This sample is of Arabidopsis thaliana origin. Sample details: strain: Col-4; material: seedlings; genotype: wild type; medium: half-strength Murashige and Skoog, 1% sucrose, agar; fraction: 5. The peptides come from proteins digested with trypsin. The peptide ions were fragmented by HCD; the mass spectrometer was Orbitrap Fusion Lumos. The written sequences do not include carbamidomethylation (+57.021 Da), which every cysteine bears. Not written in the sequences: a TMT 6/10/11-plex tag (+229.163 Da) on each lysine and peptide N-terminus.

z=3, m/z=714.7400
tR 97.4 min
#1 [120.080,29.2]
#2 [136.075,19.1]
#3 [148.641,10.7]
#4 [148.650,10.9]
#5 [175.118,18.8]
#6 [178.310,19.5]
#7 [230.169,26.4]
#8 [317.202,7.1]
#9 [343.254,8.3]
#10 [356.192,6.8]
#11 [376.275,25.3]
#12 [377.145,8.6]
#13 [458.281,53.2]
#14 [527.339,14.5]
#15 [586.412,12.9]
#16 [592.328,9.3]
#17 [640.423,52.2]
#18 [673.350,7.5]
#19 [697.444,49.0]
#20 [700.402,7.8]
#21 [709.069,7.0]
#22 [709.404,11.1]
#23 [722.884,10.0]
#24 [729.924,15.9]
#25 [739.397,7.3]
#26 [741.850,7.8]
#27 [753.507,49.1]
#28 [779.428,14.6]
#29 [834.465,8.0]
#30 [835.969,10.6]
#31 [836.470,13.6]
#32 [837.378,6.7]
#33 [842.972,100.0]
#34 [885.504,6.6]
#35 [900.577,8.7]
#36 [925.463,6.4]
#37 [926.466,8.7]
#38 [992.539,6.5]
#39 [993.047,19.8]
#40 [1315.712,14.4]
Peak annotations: 175.118 y1 +R, 842.972 y15++, 343.254 b1 +I, 458.281 b2 +D, 356.192 y3-NH3, 834.465 y15-NH3++, 527.339 a3, 709.069 parent-NH3+++, 230.169 intact tag, 709.404 parent-NH3+++ isotope
Likeliest peptide: IDPENNVIQAVILVPTR and a sodium ion in place of a proton (+21.982 Da), position not fixed by the fragments
Certainty: very low
Other contenders: nothing close